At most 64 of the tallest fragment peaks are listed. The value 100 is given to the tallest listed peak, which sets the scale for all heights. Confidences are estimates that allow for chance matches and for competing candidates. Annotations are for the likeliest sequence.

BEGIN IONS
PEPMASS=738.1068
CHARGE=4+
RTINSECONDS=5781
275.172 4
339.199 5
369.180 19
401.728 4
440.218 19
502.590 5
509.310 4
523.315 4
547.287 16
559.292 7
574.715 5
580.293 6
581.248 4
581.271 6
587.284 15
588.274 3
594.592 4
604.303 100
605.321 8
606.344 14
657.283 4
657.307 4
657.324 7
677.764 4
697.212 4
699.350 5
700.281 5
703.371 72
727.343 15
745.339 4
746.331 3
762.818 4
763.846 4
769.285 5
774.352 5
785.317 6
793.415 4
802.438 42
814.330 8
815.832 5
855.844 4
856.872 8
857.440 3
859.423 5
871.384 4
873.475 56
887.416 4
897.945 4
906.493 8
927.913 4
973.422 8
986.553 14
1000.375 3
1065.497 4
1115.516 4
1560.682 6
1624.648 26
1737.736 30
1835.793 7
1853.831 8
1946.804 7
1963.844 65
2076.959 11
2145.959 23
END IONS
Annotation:
m/z 703.37: y6
m/z 873.48: y8
m/z 986.55: y9
m/z 1963.84: b16
m/z 2076.96: b17
m/z 1946.80: b16-17
Rank 1: (ac)-M(ox)PLLTQQIQDEDDQYSLVASLDNVR 0.45; or (ac)-M(ox)PLLTQQIQDEDDQYSLAVSLDNVR 0.10
The peaks leave doubt about the order of one residue pair.

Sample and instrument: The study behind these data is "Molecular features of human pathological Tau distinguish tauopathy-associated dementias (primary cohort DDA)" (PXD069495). Organism of origin: Homo sapiens. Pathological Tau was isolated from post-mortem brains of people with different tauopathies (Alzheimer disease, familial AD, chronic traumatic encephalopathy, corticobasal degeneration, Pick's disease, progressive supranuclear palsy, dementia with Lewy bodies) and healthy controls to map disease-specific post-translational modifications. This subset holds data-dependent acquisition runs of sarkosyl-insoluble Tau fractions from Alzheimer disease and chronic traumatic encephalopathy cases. Conditions of this sample: material: cerebral cortex; clinical group: chronic traumatic encephalopathy; extract: sarkosyl-insoluble fraction. The sample was digested using trypsin. Run on timsTOF Pro.